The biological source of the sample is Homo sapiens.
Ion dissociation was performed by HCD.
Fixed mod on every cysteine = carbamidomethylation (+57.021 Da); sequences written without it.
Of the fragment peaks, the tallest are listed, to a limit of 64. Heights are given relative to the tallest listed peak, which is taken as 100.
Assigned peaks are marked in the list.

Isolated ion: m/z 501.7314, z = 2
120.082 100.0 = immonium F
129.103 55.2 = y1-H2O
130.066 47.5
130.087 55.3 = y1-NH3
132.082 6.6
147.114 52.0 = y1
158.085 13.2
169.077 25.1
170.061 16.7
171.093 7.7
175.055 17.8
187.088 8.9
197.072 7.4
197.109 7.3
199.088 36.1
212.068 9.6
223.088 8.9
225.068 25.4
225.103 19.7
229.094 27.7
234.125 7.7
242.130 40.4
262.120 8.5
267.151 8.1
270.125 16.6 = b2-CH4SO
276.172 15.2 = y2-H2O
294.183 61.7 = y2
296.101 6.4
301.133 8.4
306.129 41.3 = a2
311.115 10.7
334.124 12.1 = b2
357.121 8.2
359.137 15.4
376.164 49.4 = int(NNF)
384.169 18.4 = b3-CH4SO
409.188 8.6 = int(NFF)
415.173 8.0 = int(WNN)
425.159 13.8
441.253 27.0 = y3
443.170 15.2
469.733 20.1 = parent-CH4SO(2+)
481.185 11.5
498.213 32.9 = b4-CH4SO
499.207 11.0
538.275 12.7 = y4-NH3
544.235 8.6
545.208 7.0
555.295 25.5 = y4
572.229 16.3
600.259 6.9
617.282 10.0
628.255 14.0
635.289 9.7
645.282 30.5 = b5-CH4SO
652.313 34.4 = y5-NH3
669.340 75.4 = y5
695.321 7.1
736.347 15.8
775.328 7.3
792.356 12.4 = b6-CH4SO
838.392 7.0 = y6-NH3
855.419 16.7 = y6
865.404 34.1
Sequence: M[Oxidation]WNNFFK [firm]
Modifications: oxidation on M1; Formula: C48H63N11O11S; Precursor mass error: +5.3 ppm; Share of listed intensity explained: 57%; Cleavages seen: 6 of 6; Neutral mass: 1001.448 Da; Order not shown by the fragments: none